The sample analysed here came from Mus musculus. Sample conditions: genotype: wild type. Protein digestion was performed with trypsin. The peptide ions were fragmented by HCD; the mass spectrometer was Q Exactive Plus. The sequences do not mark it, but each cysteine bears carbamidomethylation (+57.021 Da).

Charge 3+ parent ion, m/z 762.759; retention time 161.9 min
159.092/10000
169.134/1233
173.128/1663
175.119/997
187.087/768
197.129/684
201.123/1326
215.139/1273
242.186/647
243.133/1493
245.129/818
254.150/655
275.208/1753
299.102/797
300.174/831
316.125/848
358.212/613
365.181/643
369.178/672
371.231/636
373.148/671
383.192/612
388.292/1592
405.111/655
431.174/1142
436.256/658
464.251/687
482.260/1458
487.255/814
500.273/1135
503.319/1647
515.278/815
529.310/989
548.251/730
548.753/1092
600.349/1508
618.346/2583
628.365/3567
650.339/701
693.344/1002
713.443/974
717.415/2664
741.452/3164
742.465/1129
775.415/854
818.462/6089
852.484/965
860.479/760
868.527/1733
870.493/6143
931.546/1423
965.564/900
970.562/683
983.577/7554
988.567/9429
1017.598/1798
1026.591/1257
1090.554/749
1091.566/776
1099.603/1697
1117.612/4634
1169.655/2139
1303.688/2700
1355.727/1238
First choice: KN[Deamidated]GLTLIELWEGLTVDDIKK
Estimated confidence: 95%
Formula: C104H172N24O33
Calculated monoisotopic mass: 2285.2519 Da
Protein: Succinyl-CoA:3-ketoacid coenzyme A transferase 1, mitochondrial (Oxct1, Q9D0K2)
Location: 481-500
Neutral mass: 2285.255 Da
Peak annotations: y2 +KK (275.208), y3 +I (388.292), y4 +D (503.319), y5 +D (618.346), y6 +V (717.415), y7 +T (818.462), y8 +L (931.546), y9 +G (988.567), y10 +E (1117.612), y11 +W (1303.688), b5 (515.278), b6 +L (628.365), b7 +I (741.452), b7++ (371.231), b8 +E (870.493), b9 +L (983.577), b10 +W (1169.655), b12 +EG (1355.727), y9-H2O (970.562), y10-H2O (1099.603), b8-H2O (852.484), b9-H2O (965.564), int. TV-CO (173.128), int. LT-H2O (197.129), int. TV (201.123), int. LT (215.139), int. IK (242.186), int. IE (243.133), int. WEG (373.148), int. TVDD (431.174), Imm-W (159.092)